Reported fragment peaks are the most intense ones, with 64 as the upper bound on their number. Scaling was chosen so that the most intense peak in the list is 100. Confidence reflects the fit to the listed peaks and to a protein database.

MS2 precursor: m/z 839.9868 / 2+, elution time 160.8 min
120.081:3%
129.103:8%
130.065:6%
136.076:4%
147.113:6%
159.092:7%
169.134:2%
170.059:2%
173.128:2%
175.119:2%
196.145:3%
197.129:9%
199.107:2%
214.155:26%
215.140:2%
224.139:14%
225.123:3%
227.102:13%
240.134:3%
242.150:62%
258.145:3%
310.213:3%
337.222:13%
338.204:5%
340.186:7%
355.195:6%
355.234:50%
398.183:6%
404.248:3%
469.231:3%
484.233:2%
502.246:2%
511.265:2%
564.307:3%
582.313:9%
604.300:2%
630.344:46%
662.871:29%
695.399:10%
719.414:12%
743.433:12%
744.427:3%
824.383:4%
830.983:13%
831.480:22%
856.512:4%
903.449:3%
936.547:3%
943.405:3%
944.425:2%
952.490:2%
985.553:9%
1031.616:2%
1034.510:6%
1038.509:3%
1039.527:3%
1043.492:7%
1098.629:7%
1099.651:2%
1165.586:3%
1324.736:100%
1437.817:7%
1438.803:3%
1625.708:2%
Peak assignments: 147.113 [y1]; 404.248 [y3]; 630.344 [y5]; 743.433 [y6]; 856.512 [y7]; 985.553 [y8]; 1098.629 [y9]; 1324.736 [y11]; 662.871 [y11++]; 1437.817 [y12]; 719.414 [y12++]; 242.150 [b2]; 355.234 [b3]; 936.547 [b8]; 129.103 [y1-H2O]; 258.145 [y2-H2O]; 224.139 [b2-H2O]; 225.123 [b2-NH3]; 337.222 [b3-H2O]; 338.204 [b3-NH3]; 564.307 [b5-NH3]; 1031.616 [b9-H2O]; 214.155 [a2]; 830.983 [precursor-H2O++]; 199.107 [int PE-CO]; 227.102 [int PE]; 340.186 [int IPE]; 355.195 [int PEK]; 469.231 [int PELE]; 582.313 [int PELEL]; 695.399 [int PELELL]; 831.480 [precursor-H2O++ M+1]
Suggested sequence: QLIPELELLPEKEK
Estimated confidence: firm, 99%
Modified residues: none; Chemical formula: C77H131N17O24; Calculated mass: 1677.9553 Da; Precursor mass error: +2.2 ppm; Explained intensity: 83%; Species: Homo sapiens; Observed mass: 1677.959 Da

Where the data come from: The sample derives from Homo sapiens. Precursor fragmentation: HCD.